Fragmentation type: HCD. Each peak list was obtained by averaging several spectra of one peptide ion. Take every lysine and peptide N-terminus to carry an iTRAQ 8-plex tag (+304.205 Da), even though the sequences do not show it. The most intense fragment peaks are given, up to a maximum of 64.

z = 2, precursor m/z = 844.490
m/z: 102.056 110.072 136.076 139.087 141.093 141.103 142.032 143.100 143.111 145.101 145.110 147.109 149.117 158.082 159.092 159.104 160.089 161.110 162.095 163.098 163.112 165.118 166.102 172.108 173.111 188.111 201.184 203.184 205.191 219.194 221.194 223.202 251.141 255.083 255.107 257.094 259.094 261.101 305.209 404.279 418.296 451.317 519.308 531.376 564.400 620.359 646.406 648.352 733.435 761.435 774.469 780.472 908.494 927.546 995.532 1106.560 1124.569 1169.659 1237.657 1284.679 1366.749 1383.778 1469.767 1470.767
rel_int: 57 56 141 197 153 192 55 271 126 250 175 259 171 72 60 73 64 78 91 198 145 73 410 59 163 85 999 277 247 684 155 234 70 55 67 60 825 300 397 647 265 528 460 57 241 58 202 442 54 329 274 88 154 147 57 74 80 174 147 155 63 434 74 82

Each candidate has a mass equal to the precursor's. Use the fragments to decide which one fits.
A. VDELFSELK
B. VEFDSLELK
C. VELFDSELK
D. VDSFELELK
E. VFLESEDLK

The answer is A. Matched b and y ion counts: 14 for A, 7 for B, 10 for C, 9 for D and 6 for E.

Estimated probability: 99%
Peak labels:
102.056	imm. E
305.209	whole tag
404.279	b1
451.317	y1
519.308	b2
564.400	y2
620.359	a3
648.352	b3
733.435	a4
761.435	b4
780.472	y4
908.494	b5
927.546	y5
995.532	b6
1106.560	b7-H2O
1124.569	b7
1169.659	y7
1237.657	b8
1284.679	y8